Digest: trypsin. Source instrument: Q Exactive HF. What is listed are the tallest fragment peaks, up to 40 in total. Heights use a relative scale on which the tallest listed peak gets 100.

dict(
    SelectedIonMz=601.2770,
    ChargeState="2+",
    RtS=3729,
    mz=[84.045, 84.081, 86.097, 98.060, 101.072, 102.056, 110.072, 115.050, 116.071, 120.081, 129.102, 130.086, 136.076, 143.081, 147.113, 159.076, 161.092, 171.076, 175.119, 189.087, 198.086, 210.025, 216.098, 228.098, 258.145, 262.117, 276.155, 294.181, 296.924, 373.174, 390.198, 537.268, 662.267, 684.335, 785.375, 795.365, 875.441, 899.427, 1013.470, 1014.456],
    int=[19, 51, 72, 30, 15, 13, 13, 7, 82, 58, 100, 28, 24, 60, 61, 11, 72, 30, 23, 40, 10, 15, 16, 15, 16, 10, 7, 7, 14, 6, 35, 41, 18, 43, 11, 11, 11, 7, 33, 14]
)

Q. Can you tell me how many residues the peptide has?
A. The peptide has 11 residues.

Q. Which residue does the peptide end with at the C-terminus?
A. K, lysine.

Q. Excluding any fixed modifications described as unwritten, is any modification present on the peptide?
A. No, none.

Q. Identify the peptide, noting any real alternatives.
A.
  STGGSQFFNEK (confidence 0.99)

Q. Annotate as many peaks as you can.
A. 84.045 (Imm-E-H2O); 84.081 (Imm-K-NH3); 101.072 (Imm-Q); 102.056 (Imm-E); 115.050 (internal-GG); 120.081 (Imm-F); 129.102 (y1-H2O); 130.086 (y1-NH3); 147.113 (y1); 159.076 (internal-TG); 161.092 (a2); 171.076 (b2-H2O); 189.087 (b2); 198.086 (internal-SQ-H2O); 216.098 (internal-SQ); 228.098 (b3-H2O); 258.145 (y2-H2O); 262.117 (internal-FN); 276.155 (y2); 373.174 (y3-NH3); 390.198 (y3); 537.268 (y4); 684.335 (y5); 795.365 (y6-NH3); 899.427 (y7); 1013.470 (y9)

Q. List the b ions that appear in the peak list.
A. b2.